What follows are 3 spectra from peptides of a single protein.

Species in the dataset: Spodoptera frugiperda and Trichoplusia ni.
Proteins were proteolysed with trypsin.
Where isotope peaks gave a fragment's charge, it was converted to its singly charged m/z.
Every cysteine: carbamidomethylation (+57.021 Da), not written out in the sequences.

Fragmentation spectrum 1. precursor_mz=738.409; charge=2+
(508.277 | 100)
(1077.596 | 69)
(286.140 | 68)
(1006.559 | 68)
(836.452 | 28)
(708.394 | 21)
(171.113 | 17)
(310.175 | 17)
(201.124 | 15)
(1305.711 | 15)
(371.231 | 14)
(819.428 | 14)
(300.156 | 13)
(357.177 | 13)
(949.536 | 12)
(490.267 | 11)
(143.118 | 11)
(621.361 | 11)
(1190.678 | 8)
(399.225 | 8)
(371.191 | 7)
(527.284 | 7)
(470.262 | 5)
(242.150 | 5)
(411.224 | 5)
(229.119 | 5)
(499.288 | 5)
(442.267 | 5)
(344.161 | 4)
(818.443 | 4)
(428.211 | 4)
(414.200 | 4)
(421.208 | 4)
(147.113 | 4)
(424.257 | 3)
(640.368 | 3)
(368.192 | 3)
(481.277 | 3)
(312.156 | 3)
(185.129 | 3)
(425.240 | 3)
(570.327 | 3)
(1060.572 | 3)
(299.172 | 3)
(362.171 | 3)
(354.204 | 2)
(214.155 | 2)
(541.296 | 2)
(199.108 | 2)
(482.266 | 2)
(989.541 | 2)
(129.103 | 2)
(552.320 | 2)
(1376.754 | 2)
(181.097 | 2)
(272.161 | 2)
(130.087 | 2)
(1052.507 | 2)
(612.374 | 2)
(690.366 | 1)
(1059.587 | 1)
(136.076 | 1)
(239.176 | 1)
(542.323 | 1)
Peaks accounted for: 147.113 y1 +K, 310.175 y2 +Y, 411.224 y3 +T, 508.277 y4 +P, 621.361 y5 +L, 708.394 y6 +S, 836.452 y7 +Q, 949.536 y8 +I, 1006.559 y9 +G, 1077.596 y10 +A, 1190.678 y11 +I, 1305.711 y12 +D, 1376.754 y13 +A, 171.113 b2 +VA, 286.140 b3 +D, 399.225 b4 +I, 470.262 b5 +A, 527.284 b6 +G, 640.368 b7 +I, 129.103 y1-H2O, 130.087 y1-NH3, 490.267 y4-H2O, 818.443 y7-H2O, 819.428 y7-NH3, 989.541 y9-NH3, 1059.587 y10-H2O, 1060.572 y10-NH3, 143.118 a2, 371.231 a4, 442.267 a5, 499.288 a6, 612.374 a7, 181.097 internal PT-H2O, 185.129 internal IA, 199.108 internal PT, 201.124 internal SL, 214.155 internal IQ-CO, 229.119 internal DI, 242.150 internal IQ, 299.172 internal GIQ, 300.156 internal ADI, 344.161 internal PTY-H2O, 357.177 internal DIAG, 362.171 internal PTY, 371.191 internal ADIA, 136.076 imm(Y)
ID: VADIAGIQSLPTYK
Confidence: 99%

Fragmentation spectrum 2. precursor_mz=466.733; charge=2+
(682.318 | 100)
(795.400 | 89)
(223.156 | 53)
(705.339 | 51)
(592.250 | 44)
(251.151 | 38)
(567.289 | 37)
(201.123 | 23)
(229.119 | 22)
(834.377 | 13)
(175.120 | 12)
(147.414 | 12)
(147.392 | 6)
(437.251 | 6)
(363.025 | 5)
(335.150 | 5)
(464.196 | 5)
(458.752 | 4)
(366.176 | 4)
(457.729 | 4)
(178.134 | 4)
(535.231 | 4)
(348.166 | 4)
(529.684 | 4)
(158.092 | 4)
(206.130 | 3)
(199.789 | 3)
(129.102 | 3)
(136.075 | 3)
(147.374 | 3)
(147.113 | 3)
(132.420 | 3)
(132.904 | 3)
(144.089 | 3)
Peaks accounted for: 175.120 y1 +R, 567.289 y5, 682.318 y6 +D, 795.400 y7 +L, 251.151 b2 +HL, 366.176 b3 +D, 158.092 y1-NH3, 348.166 b3-H2O, 223.156 a2, 457.729 p-H2O++, 201.123 internal LD-CO, 229.119 internal LD
ID: HLDSASFR
Confidence: 90%

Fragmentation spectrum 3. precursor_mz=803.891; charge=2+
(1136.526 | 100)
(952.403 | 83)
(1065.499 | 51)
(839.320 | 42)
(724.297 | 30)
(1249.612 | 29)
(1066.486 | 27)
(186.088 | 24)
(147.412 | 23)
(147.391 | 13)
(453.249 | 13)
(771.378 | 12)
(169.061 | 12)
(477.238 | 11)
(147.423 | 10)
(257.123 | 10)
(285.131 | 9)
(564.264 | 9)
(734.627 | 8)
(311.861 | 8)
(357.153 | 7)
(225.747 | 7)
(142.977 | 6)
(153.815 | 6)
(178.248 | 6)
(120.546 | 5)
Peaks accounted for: 477.238 y5, 564.264 y6 +S, 724.297 y7 +C, 839.320 y8 +D, 952.403 y9 +I, 1065.499 y10 +I, 1136.526 y11 +A, 1249.612 y12 +L, 186.088 b2 +GQ, 257.123 b3 +A, 169.061 b2-NH3, 453.249 b5-H2O
ID: GQATLAIIDCSSGEGK
Confidence: 99%

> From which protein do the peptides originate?
Protein disulfide-isomerase A5 (LOC113493919, A0A7E5VHF2, Trichoplusia ni).

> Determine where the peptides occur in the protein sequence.
GQATLAIIDCSSGEGK (81-96), HLDSASFR (411-418), VADIAGIQSLPTYK (597-610).

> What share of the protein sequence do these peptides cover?
covered=38; length=644 residues; coverage=6%